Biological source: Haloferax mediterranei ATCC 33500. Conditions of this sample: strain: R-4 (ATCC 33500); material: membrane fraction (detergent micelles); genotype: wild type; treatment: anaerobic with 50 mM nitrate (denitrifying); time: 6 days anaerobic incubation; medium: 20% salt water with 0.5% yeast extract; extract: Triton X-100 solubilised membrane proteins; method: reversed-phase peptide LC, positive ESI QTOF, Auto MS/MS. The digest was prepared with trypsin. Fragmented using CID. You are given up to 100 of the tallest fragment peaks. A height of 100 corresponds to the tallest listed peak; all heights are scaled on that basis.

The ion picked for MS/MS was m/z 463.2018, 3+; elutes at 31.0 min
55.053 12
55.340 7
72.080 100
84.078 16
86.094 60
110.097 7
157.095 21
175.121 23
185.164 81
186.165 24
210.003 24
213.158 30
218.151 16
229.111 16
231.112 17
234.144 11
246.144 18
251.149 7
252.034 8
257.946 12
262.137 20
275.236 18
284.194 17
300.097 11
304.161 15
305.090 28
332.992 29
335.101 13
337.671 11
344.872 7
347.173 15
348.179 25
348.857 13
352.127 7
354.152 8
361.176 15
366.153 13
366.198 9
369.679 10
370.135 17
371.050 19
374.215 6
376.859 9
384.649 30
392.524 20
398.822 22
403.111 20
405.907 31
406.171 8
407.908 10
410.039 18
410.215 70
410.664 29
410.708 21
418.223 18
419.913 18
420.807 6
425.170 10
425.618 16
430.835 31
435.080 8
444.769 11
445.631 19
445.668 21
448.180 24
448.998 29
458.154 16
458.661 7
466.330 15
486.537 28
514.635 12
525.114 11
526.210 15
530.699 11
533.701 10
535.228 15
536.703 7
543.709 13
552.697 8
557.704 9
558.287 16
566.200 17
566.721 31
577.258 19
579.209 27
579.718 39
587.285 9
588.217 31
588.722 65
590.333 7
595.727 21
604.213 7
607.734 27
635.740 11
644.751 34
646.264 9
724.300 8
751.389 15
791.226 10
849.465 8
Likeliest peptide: VIAVTC[+57.0215]EDTGER + a calcium ion in place of two protons (+37.947 Da) (site open) (about even)
Explained peaks:
72.080,imm(V)
86.094,imm(L/I)
175.121,y1+
185.164,a2+
213.158,b2+
284.194,b3+
304.161,y2+
361.176,y3+
552.697,y9++
577.258,y5+
579.209,y10-H2O++
588.217,y10++
635.740,y11-H2O++
644.751,y11++